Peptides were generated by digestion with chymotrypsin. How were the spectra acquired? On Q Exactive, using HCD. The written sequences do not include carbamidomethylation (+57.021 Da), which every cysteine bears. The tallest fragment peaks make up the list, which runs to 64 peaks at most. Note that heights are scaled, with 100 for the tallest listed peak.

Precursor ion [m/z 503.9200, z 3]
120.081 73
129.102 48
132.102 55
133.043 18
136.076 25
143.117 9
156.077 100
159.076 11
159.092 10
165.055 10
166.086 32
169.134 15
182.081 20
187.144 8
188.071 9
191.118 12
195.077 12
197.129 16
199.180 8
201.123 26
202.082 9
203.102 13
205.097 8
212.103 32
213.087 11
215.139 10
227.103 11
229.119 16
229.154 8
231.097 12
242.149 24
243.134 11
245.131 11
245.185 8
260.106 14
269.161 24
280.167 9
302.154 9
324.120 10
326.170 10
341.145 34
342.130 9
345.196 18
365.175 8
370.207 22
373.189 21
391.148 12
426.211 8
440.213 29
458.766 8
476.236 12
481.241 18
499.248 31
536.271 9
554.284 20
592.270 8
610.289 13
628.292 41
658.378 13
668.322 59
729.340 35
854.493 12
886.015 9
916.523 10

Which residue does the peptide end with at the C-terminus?
H, that is, histidine.

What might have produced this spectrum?
NPEVLDITEETLH, 0.99

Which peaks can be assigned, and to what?
156.08	y1
195.08	b2-17
212.10	b2
269.16	y2
324.12	b3-17
326.17	int PEV
341.15	b3
365.18	y6^2+
370.21	y3
440.21	b4
481.24	y4-18
499.25	y4
536.27	b5-17
554.28	int PEVLD
628.29	y5
668.32	b6
729.34	y6

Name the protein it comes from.
Large ribosomal subunit protein uL10 (RPLP0, P05388), residues 200 to 212.

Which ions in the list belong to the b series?
b2, b3, b4 and b6.

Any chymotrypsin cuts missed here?
No cut occurred after L5 and L12, so the count is 2.